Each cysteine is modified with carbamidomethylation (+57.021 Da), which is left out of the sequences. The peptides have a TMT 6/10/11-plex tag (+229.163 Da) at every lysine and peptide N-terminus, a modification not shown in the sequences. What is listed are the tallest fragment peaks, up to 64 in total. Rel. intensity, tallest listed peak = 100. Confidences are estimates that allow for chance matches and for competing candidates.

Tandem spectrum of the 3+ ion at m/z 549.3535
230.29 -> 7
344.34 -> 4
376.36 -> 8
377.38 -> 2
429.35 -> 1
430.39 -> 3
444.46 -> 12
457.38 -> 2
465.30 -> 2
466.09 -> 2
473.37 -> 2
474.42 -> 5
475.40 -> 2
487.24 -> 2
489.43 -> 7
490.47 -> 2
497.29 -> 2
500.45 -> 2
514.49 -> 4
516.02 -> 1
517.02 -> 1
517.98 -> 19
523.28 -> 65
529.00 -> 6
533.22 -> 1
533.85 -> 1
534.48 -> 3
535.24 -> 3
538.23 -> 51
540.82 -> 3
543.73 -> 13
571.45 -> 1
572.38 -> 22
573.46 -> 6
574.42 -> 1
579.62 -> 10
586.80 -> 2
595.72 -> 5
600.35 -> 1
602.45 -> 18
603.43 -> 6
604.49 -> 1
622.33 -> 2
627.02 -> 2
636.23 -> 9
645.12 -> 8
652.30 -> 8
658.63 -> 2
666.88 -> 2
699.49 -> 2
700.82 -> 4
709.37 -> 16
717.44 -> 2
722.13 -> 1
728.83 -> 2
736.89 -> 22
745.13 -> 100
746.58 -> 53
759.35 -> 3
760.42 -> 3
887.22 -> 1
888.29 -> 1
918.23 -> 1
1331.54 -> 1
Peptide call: NLDKDILK (prob. 99%)
PTMs: only the fixed ones
Calculated mass: 1645.0383 Da
Intensity explained: 44%
Backbone bonds with an ion: 7 of 7
Order not shown by the fragments: none
Annotated peaks:
523.28 → b5(2+)
538.23 → y5(2+)
572.38 → b3
602.45 → y3
543.73 → prec-H2O(3+)
579.62 → b6(2+)
636.23 → b7(2+)
652.30 → y7(2+)
376.36 → y1
489.43 → y2
603.43 → y3 M+1
529.00 → y5-H2O(2+)
573.46 → b3 M+1
595.72 → y6(2+)
344.34 → b1
377.38 → y1 M+1
457.38 → b2
490.47 → y2 M+1
717.44 → y4
465.30 → b4(2+)

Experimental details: Organism of origin: Homo sapiens. Sample conditions: run type: fraction series; material: hiPSC-derived pancreatic endocrine cells and adult pancreatic islets (mixed in TMT pool); extract: basic pH reversed-phase peptide fraction. Digestion protease: trypsin. Acquisition: CID on Orbitrap Fusion. Fragment tolerance: 0.5 m/z.